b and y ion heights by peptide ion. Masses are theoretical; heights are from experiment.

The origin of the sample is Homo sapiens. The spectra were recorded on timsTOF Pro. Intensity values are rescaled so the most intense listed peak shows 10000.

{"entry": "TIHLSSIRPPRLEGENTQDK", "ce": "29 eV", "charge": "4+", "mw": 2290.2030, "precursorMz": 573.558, "mz": [352.198, 396.180, 491.246, 595.294, 734.332, 770.397, 791.353, 913.971, 970.513, 1015.543], "intensity": [5654, 7246, 6665, 3044, 4639, 6958, 5361, 3479, 10000, 8984], "ann": ["b3", "y7++", "y4", "y10++", "y6", "y13++", "y7", "y16++", "y17++", "b18++"]}

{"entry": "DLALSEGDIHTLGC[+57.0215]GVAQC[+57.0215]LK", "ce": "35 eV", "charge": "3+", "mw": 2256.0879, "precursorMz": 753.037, "mz": [229.118, 300.155, 413.239, 420.228, 468.225, 500.271, 548.286, 553.278, 619.323, 672.332, 686.336, 718.392, 728.874, 775.413, 814.898, 879.419, 914.447, 919.441, 922.935, 935.444, 979.477, 992.465, 1014.996, 1105.549, 1152.553, 1206.597, 1343.656, 1456.740, 1571.767], "intensity": [6807, 10000, 2426, 1320, 1404, 1787, 2340, 1532, 2725, 2426, 894, 383, 2000, 2128, 2256, 2937, 1532, 1489, 1915, 1064, 4128, 1787, 2893, 1021, 1021, 809, 809, 383, 1617], "ann": ["b2", "b3", "b4", "y3", "y8++", "b5", "y4", "y10++", "y5", "y12++", "b7", "y6", "y13++", "y7", "y15++", "y16++", "b9", "b18++", "y17++", "y8", "y18++", "y9", "y19++", "y10", "b11", "y11", "y12", "y13", "y14"]}

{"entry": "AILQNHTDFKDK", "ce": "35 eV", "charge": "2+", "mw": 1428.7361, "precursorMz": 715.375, "mz": [298.213, 537.303, 540.314, 652.330, 753.378, 778.421, 890.437, 893.448, 1004.480, 1040.516, 1132.538, 1168.611, 1245.622, 1283.638], "intensity": [6533, 5200, 5332, 10000, 5864, 1333, 2932, 4666, 1600, 4399, 5200, 1200, 2666, 3201], "ann": ["b3", "y4", "b5", "y5", "y6", "b7", "y7", "b8", "y8", "b9", "y9", "b10", "y10", "b11"]}

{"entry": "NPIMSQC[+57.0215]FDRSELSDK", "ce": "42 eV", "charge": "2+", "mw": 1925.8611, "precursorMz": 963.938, "mz": [325.187, 349.172, 462.256, 834.432, 949.458, 1249.545, 1384.616], "intensity": [5625, 10000, 5625, 4792, 3958, 8540, 6665], "ann": ["b3", "y3", "y4", "y7", "y8", "b10", "y11"]}

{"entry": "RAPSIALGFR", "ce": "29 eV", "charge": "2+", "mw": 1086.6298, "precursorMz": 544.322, "mz": [412.230, 525.314, 563.330, 596.352, 709.436, 763.446, 766.457, 860.499, 913.525, 931.536], "intensity": [7246, 7969, 10000, 2898, 9131, 5654, 9277, 1305, 6958, 3188], "ann": ["b4", "b5", "y5", "b6", "b7", "y7", "b8", "y8", "b9", "y9"]}

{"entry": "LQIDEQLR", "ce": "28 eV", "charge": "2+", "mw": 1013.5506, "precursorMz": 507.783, "mz": [416.262, 545.304, 660.331, 773.415, 901.474], "intensity": [8540, 8091, 7192, 10000, 8877], "ann": ["y3", "y4", "y5", "y6", "y7"]}